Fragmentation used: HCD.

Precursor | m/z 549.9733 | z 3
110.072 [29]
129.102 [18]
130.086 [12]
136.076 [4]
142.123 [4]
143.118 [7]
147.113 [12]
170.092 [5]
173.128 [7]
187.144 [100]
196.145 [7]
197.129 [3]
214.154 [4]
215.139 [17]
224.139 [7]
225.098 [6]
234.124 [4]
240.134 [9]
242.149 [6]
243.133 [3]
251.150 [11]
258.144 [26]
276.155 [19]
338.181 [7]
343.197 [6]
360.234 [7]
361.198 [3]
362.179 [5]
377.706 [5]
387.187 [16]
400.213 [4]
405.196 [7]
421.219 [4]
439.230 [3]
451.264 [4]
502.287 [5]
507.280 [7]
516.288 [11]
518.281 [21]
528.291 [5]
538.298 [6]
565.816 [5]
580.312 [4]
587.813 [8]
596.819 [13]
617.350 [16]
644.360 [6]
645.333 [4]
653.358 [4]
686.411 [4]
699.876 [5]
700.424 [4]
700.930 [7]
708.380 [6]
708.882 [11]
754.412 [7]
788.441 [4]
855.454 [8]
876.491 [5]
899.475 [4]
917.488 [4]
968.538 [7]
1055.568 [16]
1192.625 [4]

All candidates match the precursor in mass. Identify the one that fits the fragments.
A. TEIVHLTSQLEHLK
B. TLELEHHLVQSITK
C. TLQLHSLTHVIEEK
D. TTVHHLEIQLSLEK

It's C: TLQLHSLTHVIEEK.

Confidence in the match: 99%
Matched peaks: [(110.072, "immonium H"), (129.102, "y1-H2O"), (130.086, "y1-NH3"), (147.113, "y1"), (187.144, "a2"), (197.129, "b2-H2O"), (214.154, "internal LQ-CO"), (215.139, "b2"), (225.098, "internal HS"), (242.149, "internal LQ"), (243.133, "internal IE"), (251.150, "internal LH"), (258.144, "y2-H2O"), (276.155, "y2"), (338.181, "internal LHS"), (343.197, "b3"), (377.706, "y6++"), (387.187, "y3-H2O"), (405.196, "y3"), (439.230, "internal HSLT"), (451.264, "internal LHSL"), (507.280, "b9-H2O++"), (516.288, "b9++"), (518.281, "y4"), (528.291, "y9++"), (565.816, "b10++"), (587.813, "y10-H2O++"), (596.819, "y10++"), (617.350, "y5"), (644.360, "y11-H2O++"), (653.358, "y11++"), (708.380, "y12-H2O++"), (708.882, "y12-NH3++"), (754.412, "y6"), (855.454, "y7"), (876.491, "b8-H2O"), (968.538, "y8"), (1055.568, "y9"), (1192.625, "y10")]